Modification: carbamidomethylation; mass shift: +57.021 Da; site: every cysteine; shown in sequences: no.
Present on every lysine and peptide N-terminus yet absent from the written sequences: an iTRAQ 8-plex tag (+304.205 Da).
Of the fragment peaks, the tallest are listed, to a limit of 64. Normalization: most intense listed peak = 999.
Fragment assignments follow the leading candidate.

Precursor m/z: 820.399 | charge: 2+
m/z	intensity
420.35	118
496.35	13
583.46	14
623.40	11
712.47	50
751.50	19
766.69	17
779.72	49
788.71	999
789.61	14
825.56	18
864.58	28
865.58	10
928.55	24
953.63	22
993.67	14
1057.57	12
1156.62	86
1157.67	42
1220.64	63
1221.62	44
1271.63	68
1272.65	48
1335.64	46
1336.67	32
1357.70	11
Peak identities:
420.35 b1
712.47 b3
825.56 b4
928.55 y7
953.63 b5
1220.64 y9
1221.62 y9 isotope
Leading candidate: DYELQTM[Oxidation]TYR
Confidence: 0.90
Competing matches: none in contention
Mods: oxidation on M7
Formula: C64[13C]7H110N17[15N]O24S
Monoisotopic mass: 1638.7866 Da
Explained intensity: 18%
Bond coverage: 4 of 9
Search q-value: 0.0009
From protein: Dystonin (Dst, A0A8I5ZQD4)
Position in protein: 1541-1550
Measured neutral mass: 1638.783 Da
Residues the ladder does not order: Y2-E3, T6-R10

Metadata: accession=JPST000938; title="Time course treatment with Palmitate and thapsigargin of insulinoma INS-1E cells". In terms of species, the sample is from Rattus rattus. Sample conditions: material: INS-1E insulinoma cells; strain: INS-1E. The digesting enzyme was trypsin. Note that the data were acquired on LTQ Orbitrap Velos with CID fragmentation. Fragments were measured at unit resolution, so match them within 0.5 m/z.